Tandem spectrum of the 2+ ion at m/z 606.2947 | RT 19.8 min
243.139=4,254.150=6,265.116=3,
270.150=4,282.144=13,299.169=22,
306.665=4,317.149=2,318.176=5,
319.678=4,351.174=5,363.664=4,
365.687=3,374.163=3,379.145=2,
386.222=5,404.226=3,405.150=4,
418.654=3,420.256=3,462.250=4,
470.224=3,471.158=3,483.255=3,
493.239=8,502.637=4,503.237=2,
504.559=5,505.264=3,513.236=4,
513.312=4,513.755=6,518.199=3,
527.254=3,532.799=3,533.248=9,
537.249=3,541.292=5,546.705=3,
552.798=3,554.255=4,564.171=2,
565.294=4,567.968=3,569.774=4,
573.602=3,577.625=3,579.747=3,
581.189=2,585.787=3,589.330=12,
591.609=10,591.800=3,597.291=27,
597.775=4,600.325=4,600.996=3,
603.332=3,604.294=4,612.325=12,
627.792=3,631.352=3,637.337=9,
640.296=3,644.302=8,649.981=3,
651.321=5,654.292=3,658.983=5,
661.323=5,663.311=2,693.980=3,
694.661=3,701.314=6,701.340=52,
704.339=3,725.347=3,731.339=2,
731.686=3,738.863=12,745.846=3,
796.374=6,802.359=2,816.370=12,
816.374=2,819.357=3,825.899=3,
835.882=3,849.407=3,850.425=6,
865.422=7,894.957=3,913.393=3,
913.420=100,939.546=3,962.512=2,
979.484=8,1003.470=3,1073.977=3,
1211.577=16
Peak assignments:
* 282.144 = b3-NH3
* 299.169 = b3
* 351.174 = y6 2+
* 386.222 = y3
* 493.239 = b5-H2O
* 513.755 = y9 2+
* 533.248 = y4
* 597.291 = prec-H2O 2+
* 597.775 = prec-NH3 2+
* 604.294 = y5
* 637.337 = y6-CH4SO
* 661.323 = b7-H2O
* 701.340 = y6
* 816.370 = y7
* 913.420 = y8
* 1211.577 = prec
Possible peptides:
#1 QGLPDPAM[Oxidation]NPR (prob. 0.99)
Modifications: oxidation on M8
Calculated monoisotopic mass: 1210.5765 Da
Mass error: -1.3 ppm
Explained intensity: 48%
Bonds covered: 7 of 10
Protein: Probable transcriptional regulatory protein BruAb1_1702 (BruAb1_1702, Q57BG3)
Organism: Brucella abortus
Observed mass: 1210.575 Da
Residues the ladder does not order: Q1-G2, N9-R11

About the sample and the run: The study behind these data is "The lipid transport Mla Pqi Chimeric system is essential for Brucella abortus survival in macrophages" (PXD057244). In terms of species, the sample is from Brucella abortus. Recorded for this sample: material: cell lysate; extract: Strep-tag affinity pull-down of MpcA (MagStrep XT beads). Enzyme used for proteolysis: trypsin. Measured on timsTOF Pro.